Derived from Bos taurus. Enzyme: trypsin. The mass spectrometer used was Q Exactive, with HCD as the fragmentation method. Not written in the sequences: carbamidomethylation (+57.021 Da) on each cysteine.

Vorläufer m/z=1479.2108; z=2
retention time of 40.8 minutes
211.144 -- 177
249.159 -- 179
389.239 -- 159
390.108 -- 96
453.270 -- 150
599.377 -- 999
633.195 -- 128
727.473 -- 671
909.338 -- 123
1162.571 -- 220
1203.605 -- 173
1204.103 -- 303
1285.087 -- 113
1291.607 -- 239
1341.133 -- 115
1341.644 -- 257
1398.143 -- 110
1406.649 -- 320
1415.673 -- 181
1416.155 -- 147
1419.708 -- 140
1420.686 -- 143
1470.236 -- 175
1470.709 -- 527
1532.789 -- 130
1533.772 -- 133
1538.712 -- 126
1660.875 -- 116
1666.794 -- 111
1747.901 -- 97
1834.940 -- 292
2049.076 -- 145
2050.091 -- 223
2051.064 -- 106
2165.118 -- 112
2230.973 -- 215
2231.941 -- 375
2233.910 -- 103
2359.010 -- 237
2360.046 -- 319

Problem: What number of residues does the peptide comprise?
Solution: 24 residues in total.

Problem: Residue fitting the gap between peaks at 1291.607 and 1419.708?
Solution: Taking the difference yields 128.101, in agreement with lysine (K), residue mass 128.095.

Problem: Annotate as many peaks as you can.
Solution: 389.24 y3 | 599.38 y5 | 727.47 y6 | 1162.57 y9 | 1291.61 y10 | 1419.71 y11 | 1532.79 y12 | 1660.88 y13 | 1747.90 y14 | 1834.94 y15 | 2049.08 y17 | 1203.61 y20++ | 1341.13 y22++ | 909.34 b7 | 1538.71 b13 | 1666.79 b14 | 2230.97 b18 | 2359.01 b19 | 1285.09 b21++ | 1341.64 b22++ | 249.16 a2 | 1470.71 parent-NH3++ | 211.14 internal PL | 390.11 internal CDN | 453.27 internal PLLE | 1204.10 y20++ 13C | 2050.09 y17 13C

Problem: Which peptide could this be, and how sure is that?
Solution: YICDNQDTISSKLKECCDKPLLEK [99%]

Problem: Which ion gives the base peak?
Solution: m/z 599.377 corresponds to y5, i.e. the last 5 residues (PLLEK), charge 1+.

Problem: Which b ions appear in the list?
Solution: b7, b13, b14, b18, b19, b21 and b22.

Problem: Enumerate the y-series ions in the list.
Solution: y3, y5, y6, y9, y10, y11, y12, y13, y14, y15, y17, y20 and y22.